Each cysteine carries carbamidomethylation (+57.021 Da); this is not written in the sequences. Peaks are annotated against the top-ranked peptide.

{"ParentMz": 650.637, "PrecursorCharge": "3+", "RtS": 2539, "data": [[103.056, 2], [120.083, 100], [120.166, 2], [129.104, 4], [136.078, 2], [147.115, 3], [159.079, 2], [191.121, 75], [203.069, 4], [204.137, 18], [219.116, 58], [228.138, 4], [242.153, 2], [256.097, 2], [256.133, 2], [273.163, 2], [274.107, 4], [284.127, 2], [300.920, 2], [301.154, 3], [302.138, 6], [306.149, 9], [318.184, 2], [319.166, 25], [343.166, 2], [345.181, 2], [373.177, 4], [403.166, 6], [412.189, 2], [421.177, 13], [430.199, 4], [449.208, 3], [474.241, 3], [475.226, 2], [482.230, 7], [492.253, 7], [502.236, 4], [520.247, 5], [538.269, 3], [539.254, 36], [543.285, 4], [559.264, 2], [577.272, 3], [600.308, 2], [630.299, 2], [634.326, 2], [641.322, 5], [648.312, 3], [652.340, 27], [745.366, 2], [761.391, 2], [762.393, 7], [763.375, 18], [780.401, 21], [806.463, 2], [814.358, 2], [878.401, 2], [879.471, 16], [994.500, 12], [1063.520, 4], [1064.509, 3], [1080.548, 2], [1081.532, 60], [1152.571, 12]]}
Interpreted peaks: 120.083 (Imm-F) | 136.078 (Imm-Y)
Sequence: EEFFEQYGYNKENPR
Conf.: 0.60
Precursor neutral mass: 1948.889 Da

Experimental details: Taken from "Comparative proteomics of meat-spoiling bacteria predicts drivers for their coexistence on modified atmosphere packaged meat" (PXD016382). Enzymatic digestion was performed using trypsin. Measured on Q Exactive HF-X (HCD).